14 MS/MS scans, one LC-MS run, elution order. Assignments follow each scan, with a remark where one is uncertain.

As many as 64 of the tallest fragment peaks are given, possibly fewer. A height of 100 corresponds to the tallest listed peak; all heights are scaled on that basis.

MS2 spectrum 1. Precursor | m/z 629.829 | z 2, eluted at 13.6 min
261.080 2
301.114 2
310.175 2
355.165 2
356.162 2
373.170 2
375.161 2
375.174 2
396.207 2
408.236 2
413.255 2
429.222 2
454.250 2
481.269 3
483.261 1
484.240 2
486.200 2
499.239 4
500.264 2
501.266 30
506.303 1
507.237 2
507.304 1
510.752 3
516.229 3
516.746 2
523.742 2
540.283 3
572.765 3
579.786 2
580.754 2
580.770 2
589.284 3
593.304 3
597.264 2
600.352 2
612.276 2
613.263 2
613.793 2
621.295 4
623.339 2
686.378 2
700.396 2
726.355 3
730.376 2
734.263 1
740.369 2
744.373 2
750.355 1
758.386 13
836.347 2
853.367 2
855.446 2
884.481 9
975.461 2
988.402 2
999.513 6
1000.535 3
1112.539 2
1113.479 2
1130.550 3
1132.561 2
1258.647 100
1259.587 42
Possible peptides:
- KMN[Deamidated]GQVVPQEK - confident
Molecular formula: C53H91N15O18S
Protein match: Nitroreductase (SAMN05444388_11470, A0A1M5UNL2)
Taxon: Flavobacterium johnsoniae
Peak assignments:
- p, 1258.647
- y4, 501.266
- b7, 758.386
- y8, 884.481
- y9, 999.513
- y10, 1130.550
- y4-NH3, 484.240
- y9++, 500.264
- b3, 375.174
- b8, 855.446
- b7-H2O, 740.369
- b10, 1112.539
- N[Deamidated]GQ internal, 301.114
- y4-H2O, 483.261

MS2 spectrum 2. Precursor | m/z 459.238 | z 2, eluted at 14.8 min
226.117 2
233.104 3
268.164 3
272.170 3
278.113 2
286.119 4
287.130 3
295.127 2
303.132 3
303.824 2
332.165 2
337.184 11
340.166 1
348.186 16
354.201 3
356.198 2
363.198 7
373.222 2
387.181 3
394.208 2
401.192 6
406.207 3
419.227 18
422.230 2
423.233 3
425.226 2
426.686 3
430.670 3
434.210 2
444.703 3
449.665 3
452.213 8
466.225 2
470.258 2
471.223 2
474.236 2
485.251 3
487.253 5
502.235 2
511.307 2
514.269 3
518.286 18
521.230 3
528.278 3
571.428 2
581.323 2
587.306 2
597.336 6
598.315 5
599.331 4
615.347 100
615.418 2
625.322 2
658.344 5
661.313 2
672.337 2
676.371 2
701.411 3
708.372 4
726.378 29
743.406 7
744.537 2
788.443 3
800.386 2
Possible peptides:
- SSQPVASNK - confident
Molecular formula: C37H64N12O15
Peak assignments:
- y6, 615.347
- y7-NH3, 726.378
- y4, 419.227
- y5, 518.286
- y3, 348.186
- y7-H2O++, 363.198
- y7, 743.406
- y6-H2O, 597.336
- y6-NH3, 598.315
- b3, 303.132
- PVA internal, 268.164

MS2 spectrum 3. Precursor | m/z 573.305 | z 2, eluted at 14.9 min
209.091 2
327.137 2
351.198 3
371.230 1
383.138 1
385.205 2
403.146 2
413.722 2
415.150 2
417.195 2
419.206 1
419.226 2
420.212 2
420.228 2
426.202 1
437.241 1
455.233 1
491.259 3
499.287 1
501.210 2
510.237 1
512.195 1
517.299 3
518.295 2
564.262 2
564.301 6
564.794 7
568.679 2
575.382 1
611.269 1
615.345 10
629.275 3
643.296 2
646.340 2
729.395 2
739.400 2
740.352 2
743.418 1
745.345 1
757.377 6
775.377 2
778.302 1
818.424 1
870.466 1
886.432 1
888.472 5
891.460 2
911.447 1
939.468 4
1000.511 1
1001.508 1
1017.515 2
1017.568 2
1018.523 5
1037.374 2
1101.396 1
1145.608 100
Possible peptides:
- KELEEQLEK - fairly confident
Molecular formula: C49H84N12O19
Protein match: Acetyl-coenzyme A carboxylase carboxyl transferase subunit alpha (accA, A5FNY7)
Taxon: Flavobacterium johnsoniae
Peak assignments:
- p, 1145.608
- p-NH3++, 564.794
- p-H2O++, 564.301
- b6, 757.377
- y7, 888.472
- y4, 517.299
- y6, 775.377
- y8, 1017.515
- y5, 646.340
- b6-NH3, 740.352
- b3, 371.230
- b7, 870.466
- y4-H2O, 499.287

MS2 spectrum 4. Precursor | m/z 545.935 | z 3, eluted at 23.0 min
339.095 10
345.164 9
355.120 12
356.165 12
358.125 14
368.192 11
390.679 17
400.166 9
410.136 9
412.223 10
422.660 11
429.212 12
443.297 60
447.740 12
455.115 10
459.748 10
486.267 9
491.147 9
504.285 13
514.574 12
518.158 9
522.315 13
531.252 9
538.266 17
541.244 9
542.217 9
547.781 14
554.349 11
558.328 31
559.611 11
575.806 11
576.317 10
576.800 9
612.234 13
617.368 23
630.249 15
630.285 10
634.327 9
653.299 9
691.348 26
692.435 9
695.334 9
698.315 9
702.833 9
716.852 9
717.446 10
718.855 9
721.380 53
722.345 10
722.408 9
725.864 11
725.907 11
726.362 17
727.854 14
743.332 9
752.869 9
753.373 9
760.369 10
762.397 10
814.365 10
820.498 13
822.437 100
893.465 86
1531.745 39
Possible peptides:
- NAANN[Deamidated]GSIATYDPAKK - leaning
- NAAN[Deamidated]NGSIATYDPAKK - doubtful
- N[Deamidated]AANNGSIATYDPAKK - doubtful
The peaks do not settle the modification site.
Peak assignments (best match):
- y7, 822.437
- y8, 893.465
- y4, 443.297
- y6, 721.380
- y5, 558.328
- y14++ isotope, 726.362
- b7, 630.249
- b7-H2O, 612.234
- y11++, 575.806
- y14++, 725.864
- b9, 814.365
- y15-NH3++ isotope, 753.373
- y15-NH3++, 752.869
- y14-H2O++, 716.852
- b8, 743.332

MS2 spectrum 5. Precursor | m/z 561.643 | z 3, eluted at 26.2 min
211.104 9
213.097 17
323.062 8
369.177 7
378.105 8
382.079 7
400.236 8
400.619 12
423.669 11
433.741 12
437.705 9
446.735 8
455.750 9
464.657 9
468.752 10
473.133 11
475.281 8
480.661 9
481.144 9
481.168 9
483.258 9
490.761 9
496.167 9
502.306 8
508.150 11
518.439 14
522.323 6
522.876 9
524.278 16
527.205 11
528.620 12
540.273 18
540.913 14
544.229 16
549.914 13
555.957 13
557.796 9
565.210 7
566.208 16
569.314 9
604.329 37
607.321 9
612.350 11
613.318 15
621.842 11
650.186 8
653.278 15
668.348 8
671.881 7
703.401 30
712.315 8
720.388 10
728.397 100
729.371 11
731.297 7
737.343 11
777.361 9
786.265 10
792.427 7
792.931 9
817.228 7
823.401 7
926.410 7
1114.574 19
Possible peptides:
- VQNVKPENAVQ[Deamidated]TVGAK - fairly confident
Molecular formula: C72H123N21O25
Protein match: TonB-dependent siderophore receptor (Fjoh_2280, A5FHK7)
Taxon: Flavobacterium johnsoniae
Peak assignments:
- y14++, 728.397
- y6, 604.329
- y7, 703.401
- y11, 1114.574
- y12-NH3++, 613.318
- p-NH3+++, 555.957
- y15+++, 528.620
- y12++, 621.842
- b9++, 490.761
- b2-NH3, 211.104
- y11++, 557.796
- y15++ isotope, 792.931
- b8-NH3++, 446.735
- y5, 475.281
- y15++, 792.427

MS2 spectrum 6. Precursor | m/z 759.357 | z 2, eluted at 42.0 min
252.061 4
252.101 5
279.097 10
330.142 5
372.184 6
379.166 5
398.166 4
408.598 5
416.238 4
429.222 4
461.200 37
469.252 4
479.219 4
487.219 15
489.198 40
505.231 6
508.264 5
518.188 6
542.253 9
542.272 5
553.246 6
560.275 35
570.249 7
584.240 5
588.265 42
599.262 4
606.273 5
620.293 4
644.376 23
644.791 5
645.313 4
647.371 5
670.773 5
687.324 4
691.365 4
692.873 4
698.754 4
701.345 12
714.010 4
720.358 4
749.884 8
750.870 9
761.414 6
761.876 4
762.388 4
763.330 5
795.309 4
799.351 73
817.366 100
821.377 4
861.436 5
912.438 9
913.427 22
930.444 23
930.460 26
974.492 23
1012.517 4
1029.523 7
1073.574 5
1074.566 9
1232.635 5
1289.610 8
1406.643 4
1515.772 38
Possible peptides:
- EVD[Dehydrated]YVIPANDDASK - doubtful
Peak assignments:
- y8, 817.366
- y8-H2O, 799.351
- b5, 588.265
- b4, 489.198
- a4, 461.200
- a5, 560.275
- y9, 930.460
- y9-NH3, 913.427
- b6, 701.345
- y9-H2O, 912.438
- y12, 1289.610
- y10, 1029.523
- b5-H2O, 570.249
- y12++, 645.313
- PAND internal, 398.166

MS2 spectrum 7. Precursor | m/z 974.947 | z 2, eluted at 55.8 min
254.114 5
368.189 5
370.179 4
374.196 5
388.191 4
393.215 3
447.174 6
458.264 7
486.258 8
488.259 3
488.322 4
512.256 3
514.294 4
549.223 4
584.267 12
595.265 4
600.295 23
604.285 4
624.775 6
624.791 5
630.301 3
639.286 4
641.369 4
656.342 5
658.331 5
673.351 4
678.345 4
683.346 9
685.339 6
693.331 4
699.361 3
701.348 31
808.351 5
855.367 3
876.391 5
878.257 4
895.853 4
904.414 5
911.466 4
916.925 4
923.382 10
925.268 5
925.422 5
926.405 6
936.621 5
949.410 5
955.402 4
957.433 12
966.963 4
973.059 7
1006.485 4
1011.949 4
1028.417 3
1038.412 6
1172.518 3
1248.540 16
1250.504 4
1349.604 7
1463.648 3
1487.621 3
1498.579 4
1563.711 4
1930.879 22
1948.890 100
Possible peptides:
- VTADVNTPLDDN[Deamidated]DNAAFR - fairly confident
Molecular formula: C81H125N23O33
Protein match: TonB-dependent siderophore receptor (Fjoh_2282, A5FHK9)
Taxon: Flavobacterium johnsoniae
Peak assignments:
- p, 1948.890
- b7, 701.348
- b6, 600.295
- y11, 1248.540
- y8, 923.382
- b7-H2O, 683.346
- b5, 486.258
- a5, 458.264
- y12, 1349.604
- y11++, 624.775
- y9, 1038.412
- y7, 808.351
- y17++, 925.422
- y6, 693.331
- a7, 673.351
- b9, 911.466
- y13, 1463.648

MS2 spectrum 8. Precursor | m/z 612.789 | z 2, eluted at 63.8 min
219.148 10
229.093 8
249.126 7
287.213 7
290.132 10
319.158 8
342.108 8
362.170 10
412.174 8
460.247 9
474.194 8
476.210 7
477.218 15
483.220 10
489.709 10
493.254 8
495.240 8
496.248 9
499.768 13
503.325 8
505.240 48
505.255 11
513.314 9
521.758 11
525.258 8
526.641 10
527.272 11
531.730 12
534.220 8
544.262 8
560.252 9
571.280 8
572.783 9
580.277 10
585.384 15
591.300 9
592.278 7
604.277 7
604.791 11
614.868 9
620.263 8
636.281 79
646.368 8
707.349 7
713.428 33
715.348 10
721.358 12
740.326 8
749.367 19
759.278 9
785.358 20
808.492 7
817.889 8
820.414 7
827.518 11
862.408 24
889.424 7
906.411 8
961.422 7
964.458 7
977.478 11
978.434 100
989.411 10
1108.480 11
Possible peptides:
- FVN[Deamidated]NLMWDGK - leaning
- FVNN[Deamidated]LMWDGK - doubtful
The peaks do not settle the modification site.
Protein match: Small ribosomal subunit protein uS7 (rpsG, A5FMY4)
Taxon: Flavobacterium johnsoniae
Peak assignments (best match):
- y8, 978.434
- y5, 636.281
- y4, 505.240
- y6, 749.367
- b3, 362.170
- a2, 219.148
- b7, 906.411
- y3, 319.158
- b5-H2O, 571.280
- p-NH3++, 604.277
- b4, 476.210
- y8-NH3, 961.422

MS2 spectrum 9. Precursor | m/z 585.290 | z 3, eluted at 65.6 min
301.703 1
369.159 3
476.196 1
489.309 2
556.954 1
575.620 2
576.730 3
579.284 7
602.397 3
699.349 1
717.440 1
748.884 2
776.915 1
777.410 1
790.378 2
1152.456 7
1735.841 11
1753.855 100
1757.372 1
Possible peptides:
- SNGVILDNWDLSVKR plus a calcium ion in place of two protons (+37.947 Da), site not determined - tentative
Peak assignments:
- p, 1753.855
- p-H2O+++, 579.284
- b10, 1152.456
- y5, 602.397
- y4, 489.309
- b14++, 790.378
- y5++, 301.703

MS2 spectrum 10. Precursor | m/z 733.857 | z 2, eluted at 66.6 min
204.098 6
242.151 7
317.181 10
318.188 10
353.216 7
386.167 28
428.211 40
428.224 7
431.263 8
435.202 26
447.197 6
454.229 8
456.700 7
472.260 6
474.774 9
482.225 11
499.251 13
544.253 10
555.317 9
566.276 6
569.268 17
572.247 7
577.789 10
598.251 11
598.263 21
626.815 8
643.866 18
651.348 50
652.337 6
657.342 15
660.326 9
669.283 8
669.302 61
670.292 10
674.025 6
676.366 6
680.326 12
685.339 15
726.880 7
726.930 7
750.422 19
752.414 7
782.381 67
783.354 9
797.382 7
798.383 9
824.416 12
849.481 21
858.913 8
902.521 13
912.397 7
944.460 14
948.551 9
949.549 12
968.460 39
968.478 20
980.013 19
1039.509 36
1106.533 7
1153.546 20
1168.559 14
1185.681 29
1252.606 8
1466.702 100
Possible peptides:
- IGEQAWIAYYN[Ammonia-loss]R - leaning
Peak assignments:
- p, 1466.702
- y6, 782.381
- y5, 669.302
- b4, 428.211
- y7, 968.460
- y8, 1039.509
- GEQA internal, 386.167
- y3, 435.202
- y4, 598.263
- b6, 685.339
- b5, 499.251
- b5-NH3, 482.225

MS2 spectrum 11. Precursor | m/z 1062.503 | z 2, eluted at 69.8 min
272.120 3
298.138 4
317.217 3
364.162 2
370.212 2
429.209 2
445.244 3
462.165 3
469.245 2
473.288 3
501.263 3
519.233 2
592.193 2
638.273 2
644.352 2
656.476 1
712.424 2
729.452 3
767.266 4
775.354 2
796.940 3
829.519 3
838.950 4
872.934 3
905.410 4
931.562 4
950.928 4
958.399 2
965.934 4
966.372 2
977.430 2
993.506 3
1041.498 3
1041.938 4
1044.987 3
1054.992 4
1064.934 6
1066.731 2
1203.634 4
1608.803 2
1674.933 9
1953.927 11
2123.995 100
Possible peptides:
- AVGSNSNC[Carbamidomethyl]SNAMTTLN[Deamidated]AIVAK - tentative
Peak assignments:
- y19, 1953.927
- y17++, 905.410
- y9, 931.562
- y3, 317.217
- y7, 729.452
- b5, 429.209
- y7-NH3, 712.424
- y15, 1608.803

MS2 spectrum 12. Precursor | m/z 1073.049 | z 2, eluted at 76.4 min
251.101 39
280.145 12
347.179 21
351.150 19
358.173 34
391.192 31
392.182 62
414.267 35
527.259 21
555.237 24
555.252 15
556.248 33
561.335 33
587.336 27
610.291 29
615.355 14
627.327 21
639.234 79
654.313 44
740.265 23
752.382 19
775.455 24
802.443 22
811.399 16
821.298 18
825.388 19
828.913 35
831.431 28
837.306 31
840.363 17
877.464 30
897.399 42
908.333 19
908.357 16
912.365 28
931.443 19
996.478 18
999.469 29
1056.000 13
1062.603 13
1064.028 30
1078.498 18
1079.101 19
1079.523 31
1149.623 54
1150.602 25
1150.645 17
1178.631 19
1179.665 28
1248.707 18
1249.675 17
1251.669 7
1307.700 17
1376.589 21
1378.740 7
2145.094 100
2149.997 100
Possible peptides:
- DYLYVN[Deamidated]AGVSTGETIFPVAK - tentative
- DYLYVNAGVSTGETIFPVAK as its M+1 isotope - doubtful
A deamidated peptide is hard to tell from a heavier isotope of the unmodified one.
Peak assignments (best match):
- p, 2145.094
- b3, 392.182
- y11, 1149.623
- b5, 654.313
- b8, 897.399
- a2, 251.101
- y4, 414.267
- y5, 561.335
- y17++, 877.464
- p-H2O++, 1064.028
- b9, 996.478
- y12, 1248.707
- b7, 840.363
- b4, 555.252
- y10, 1062.603

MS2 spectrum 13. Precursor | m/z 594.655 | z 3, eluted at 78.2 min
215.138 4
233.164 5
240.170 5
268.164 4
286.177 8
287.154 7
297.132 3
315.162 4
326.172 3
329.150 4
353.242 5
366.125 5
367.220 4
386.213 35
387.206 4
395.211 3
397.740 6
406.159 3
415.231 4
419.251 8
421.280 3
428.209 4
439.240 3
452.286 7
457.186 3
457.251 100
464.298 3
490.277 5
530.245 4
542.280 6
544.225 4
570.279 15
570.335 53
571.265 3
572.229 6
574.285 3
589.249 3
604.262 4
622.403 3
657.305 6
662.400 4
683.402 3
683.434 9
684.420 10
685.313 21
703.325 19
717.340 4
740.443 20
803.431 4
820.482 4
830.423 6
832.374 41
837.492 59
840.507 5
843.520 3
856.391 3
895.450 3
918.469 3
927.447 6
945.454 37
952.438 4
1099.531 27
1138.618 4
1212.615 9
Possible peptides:
- FLDPTEEIPGLIAAGT[Dehydrated]R - fairly confident
Molecular formula: C81H128N20O25
Protein match: TonB-linked outer membrane protein, SusC/RagA family (SAMN05444388_102376, A0A1M5J463)
Taxon: Flavobacterium johnsoniae
Peak assignments:
- y5, 457.251
- y9, 837.492
- y6, 570.335
- b7, 832.374
- b8, 945.454
- y4, 386.213
- b10, 1099.531
- b6-H2O, 685.313
- y8, 740.443
- b6, 703.325
- PTEEI internal, 570.279
- b11, 1212.615
- y9++, 419.251
- PGLIA internal, 452.286
- b8-H2O, 927.447
- a2, 233.164
- IPG internal, 268.164
- y5-H2O, 439.240
- LDP internal, 326.172
- b5, 574.285

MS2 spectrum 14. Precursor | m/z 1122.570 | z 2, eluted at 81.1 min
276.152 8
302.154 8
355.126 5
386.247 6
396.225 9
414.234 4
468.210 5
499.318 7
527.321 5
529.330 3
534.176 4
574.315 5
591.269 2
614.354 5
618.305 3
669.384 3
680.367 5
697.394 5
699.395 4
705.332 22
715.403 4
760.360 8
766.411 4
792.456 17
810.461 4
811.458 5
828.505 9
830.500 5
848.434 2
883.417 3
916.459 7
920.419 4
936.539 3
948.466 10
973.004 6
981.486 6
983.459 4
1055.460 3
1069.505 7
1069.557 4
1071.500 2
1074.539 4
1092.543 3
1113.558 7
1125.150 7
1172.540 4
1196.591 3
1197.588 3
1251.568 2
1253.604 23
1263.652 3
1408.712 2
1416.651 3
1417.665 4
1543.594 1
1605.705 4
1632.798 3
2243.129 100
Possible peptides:
- SGGVLISTLYGGASYLNLMN[Deamidated]GR - leaning
- SGGVLISTLYGGASYLN[Deamidated]LMNGR - doubtful
The peaks do not settle the modification site.
Protein match: TonB-linked outer membrane protein, SusC/RagA family (SAMN05444388_11739, A0A1M5VFT2)
Taxon: Flavobacterium johnsoniae
Peak assignments (best match):
- y12, 1253.604
- y6, 705.332
- b5-H2O, 396.225
- p-H2O++, 1113.558
- y8, 981.486
- b6, 527.321
- b7, 614.354
- b8-H2O, 697.394
- b8, 715.403
- b9-H2O, 810.461
- b5, 414.234
- y13 isotope, 1417.665
- y11 isotope, 1197.588
- y12-H2O++, 618.305
- y13, 1416.651
- y11, 1196.591
- b14, 1263.652
- b15-H2O, 1408.712

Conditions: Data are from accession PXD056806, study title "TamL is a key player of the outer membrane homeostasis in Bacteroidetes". The biological material was derived from Flavobacterium johnsoniae. Outer membrane or OMV proteins digested by FASP with trypsin; nanoLC (C18 Aurora 25 cm, 60 min gradient) on timsTOF Pro with DDA-PASEF. Recorded for this sample: medium: CYE medium. Proteins were subjected to digestion with trypsin. Instrument | timsTOF Pro.